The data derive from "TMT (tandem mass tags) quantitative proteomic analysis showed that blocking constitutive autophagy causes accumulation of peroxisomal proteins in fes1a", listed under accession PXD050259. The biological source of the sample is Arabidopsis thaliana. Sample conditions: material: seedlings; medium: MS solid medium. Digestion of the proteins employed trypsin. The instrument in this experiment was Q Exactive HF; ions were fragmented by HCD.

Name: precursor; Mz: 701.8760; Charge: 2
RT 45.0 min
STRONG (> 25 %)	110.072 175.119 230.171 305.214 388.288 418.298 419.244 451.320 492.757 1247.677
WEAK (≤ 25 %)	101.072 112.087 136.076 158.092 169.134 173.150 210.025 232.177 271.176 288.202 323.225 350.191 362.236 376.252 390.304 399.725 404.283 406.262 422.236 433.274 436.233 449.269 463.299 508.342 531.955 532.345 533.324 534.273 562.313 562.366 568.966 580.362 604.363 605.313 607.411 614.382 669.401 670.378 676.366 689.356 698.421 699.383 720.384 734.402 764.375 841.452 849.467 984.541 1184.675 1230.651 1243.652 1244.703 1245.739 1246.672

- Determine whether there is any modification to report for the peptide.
  Modified: yes (a TMTpro tag on the N-terminus).

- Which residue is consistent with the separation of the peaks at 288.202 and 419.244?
  The difference is 131.042, which corresponds to methionine (M), residue mass 131.040.

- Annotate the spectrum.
  y1 +R 175.119 | y2 +L 288.202 | y3 +M 419.244 | y4 +D 534.273 | y5 +A 605.313 | b1 +[TMTpro]-G 362.236 | b2 +A 433.274 | b3 +E 562.313 | b4 +H 699.383 | b5++ +V 399.725 | b7++ +AD 492.757 | y1-NH3 158.092 | y2-NH3 271.176 | imm. H 110.072 | imm. R-NH3 112.087 | intact tag 305.214

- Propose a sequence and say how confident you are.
  [TMTpro]-GAEHVADMLR
Estimated probability: 99%
Alternatives: none

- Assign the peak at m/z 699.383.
  For m/z 699.383, the assignment is b4: the first 4 residues (GAEH), charge 1+.

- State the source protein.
  T10O24.12 (Q9XIK2), residues 571 to 580; number of other genes with the same peptide: 2.